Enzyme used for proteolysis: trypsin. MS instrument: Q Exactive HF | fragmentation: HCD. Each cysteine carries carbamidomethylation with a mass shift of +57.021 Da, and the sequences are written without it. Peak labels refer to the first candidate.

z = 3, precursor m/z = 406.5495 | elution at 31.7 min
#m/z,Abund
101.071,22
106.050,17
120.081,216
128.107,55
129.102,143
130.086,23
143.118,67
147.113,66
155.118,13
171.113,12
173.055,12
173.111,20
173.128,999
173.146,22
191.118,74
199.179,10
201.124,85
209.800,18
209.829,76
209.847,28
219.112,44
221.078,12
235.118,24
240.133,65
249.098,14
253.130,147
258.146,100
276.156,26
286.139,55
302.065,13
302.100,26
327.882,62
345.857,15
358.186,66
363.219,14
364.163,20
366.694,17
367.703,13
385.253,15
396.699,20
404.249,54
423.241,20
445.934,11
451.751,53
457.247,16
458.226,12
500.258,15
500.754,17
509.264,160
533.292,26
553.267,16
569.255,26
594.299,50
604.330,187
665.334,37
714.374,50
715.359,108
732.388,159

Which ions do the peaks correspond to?
147.113  y1 +K
276.156  y2 +E
404.249  y3 +K
533.292  y4 +E
604.330  y5 +A
732.388  y6 +Q
366.694  y6++
423.241  y7++ +I
451.751  y8++ +G
509.264  y9++ +D
201.124  b2 +SI
129.102  y1-H2O
130.086  y1-NH3
258.146  y2-H2O
714.374  y6-H2O
715.359  y6-NH3
358.186  y6-NH3++
500.258  y9-H2O++
500.754  y9-NH3++
173.128  a2
143.118  int GI-CO
171.113  int GI
173.055  int DG
286.139  int IDG
458.226  int AEKE
101.071  immonium Q

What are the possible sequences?
SIDGIQAEKEK - confident

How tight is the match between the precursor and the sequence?
Calculated m/z 406.5506 implies an error of -2.7 ppm.

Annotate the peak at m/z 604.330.
At m/z 604.330 the ion is y5, which denotes the last 5 residues (AEKEK), charge 1+.

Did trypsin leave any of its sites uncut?
1: after K9.

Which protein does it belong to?
Ribosome-recycling factor (frr, A0A3Q8CXN1, Liquorilactobacillus hordei), residues 172 to 182.